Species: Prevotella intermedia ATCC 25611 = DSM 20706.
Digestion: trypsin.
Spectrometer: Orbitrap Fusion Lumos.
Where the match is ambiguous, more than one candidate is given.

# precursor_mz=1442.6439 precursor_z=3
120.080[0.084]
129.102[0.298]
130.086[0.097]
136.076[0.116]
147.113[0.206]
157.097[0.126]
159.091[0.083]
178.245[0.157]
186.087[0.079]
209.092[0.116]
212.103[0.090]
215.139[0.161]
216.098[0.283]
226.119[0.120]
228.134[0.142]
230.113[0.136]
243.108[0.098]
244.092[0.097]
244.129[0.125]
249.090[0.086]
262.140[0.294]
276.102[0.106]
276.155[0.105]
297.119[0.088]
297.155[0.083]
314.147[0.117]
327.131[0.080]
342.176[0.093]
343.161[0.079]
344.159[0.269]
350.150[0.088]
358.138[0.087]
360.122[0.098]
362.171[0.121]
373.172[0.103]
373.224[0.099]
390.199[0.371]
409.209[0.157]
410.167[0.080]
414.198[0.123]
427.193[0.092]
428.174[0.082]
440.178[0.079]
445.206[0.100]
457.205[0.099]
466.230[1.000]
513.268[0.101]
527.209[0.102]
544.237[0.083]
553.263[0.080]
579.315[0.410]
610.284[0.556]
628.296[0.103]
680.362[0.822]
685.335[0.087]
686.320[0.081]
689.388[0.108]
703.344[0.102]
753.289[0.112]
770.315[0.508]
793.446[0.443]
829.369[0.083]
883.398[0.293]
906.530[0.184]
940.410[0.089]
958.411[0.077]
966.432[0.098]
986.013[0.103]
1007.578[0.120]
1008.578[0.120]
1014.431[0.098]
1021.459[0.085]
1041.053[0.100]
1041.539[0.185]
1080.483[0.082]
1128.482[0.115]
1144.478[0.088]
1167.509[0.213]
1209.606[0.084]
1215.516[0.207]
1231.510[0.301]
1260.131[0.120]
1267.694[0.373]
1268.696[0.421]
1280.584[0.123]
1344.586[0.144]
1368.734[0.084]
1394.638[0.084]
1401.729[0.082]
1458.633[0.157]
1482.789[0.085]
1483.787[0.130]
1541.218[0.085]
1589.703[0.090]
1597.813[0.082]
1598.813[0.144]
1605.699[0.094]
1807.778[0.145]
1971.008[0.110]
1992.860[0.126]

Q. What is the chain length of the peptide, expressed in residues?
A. Peptide length = 38 residues.

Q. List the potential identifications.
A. VGANDSPTSQVDNDNKYWITQGQAMFNLSNM[+15.9949]LC[+57.0215]GYNEK
Confidence: 98%

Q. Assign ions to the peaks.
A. y1 at 147.113 | y2 at 276.155 | y3 at 390.199 | y4 at 553.263 | y5 at 610.284 | y6 at 770.315 | y7 at 883.398 | y9 at 1144.478 | y10 at 1231.510 | y11 at 1344.586 | y12 at 1458.633 | y13 at 1605.699 | y15 at 1807.778 | y17 at 1992.860 | b2 at 157.097 | b3 at 228.134 | b4 at 342.176 | b5 at 457.205 | b6 at 544.237 | b9 at 829.369 | y1-17 at 130.086 | y3-17 at 373.172 | y6-17 at 753.289 | y8-64 at 966.432 | y9-64 at 1080.483 | y10-64 at 1167.509 | y12-64 at 1394.638 | b5-17 at 440.178 | b6-17 at 527.209 | b10-17 at 940.410 | a2 at 129.102 | internal GAN at 243.108 | internal QGQ at 314.147 | internal QVD at 343.161 | internal GAND at 358.138 | internal PTSQ at 414.198 | internal PTSQV at 513.268 | internal PTSQVD at 628.296 | immonium F at 120.080 | immonium Y at 136.076 | immonium W at 159.091

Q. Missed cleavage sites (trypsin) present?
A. Yes, 1; the enzyme did not cut after K16.

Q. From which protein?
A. Cell envelope biogenesis protein OmpA (CLI71_03595, A0A2A6EGI4), residues 95 to 132.